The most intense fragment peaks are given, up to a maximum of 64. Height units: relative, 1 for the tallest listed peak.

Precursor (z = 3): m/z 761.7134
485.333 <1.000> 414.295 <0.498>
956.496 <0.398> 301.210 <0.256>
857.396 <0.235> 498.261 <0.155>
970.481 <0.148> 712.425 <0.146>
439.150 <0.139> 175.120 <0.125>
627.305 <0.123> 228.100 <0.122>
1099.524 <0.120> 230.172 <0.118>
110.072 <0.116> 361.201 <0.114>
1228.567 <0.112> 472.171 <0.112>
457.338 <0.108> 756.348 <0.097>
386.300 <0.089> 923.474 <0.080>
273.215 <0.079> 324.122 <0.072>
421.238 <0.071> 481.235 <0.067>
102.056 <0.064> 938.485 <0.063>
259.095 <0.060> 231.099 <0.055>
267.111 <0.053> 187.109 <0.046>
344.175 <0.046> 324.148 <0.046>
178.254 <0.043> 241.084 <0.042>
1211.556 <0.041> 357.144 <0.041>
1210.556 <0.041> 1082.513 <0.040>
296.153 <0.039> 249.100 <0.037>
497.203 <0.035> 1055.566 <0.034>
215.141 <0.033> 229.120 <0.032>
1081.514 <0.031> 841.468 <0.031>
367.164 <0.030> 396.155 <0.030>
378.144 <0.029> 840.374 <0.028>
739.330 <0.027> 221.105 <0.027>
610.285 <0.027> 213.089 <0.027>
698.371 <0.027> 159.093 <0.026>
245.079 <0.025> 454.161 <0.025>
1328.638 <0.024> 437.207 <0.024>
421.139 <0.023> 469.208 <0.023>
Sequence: [+229.1629]-ALAP[+15.9949]NEDVEELTEEHWR
Probability: 75%
Alternative assignments: something unlisted (confidence 25%)
Annotated peaks: 175.12 y1; 361.20 y2; 498.26 y3; 627.31 y4; 756.35 y5; 857.40 y6; 970.48 y7; 1099.52 y8; 1228.57 y9; 301.21 b1; 414.30 b2; 485.33 b3; 712.43 b5; 841.47 b6; 956.50 b7; 1055.57 b8; 344.18 y2-17; 481.24 y3-17; 840.37 y6-17; 1081.51 y8-18; 1210.56 y9-18; 938.49 b7-18; 273.22 a1; 386.30 a2; 457.34 a3; 213.09 internal-TE-18; 215.14 internal-LT; 228.10 internal-P[+15.9949]N; 229.12 internal-VE; 231.10 internal-TE; 241.08 internal-EE-18; 245.08 internal-ED; 249.10 internal-EH-18; 259.10 internal-EE; 267.11 internal-EH; 296.15 internal-HW-28; 324.15 internal-HW; 357.14 internal-P[+15.9949]NE; 378.14 internal-EEH-18; 396.16 internal-EEH; 472.17 internal-P[+15.9949]NED; 497.20 internal-TEEH; 102.06 imm(E); 110.07 imm(H); 159.09 imm(W); 230.17 cleaved tag; 1082.51 y8-18 isotope; 1211.56 y9-18 isotope

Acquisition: Taxon: Desulfitobacterium hafniense DCB-2. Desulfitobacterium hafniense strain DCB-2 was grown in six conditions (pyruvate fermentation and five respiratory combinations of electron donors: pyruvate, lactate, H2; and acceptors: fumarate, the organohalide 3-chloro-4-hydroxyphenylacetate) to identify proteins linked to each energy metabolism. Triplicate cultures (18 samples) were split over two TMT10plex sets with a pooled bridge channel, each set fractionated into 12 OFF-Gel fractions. Sample details: strain: DCB-2; material: cells; extract: OFF-Gel peptide fraction; fraction: 01. Protein cleavage by trypsin. The peptide ions were fragmented by HCD; the mass spectrometer was Orbitrap Fusion Lumos.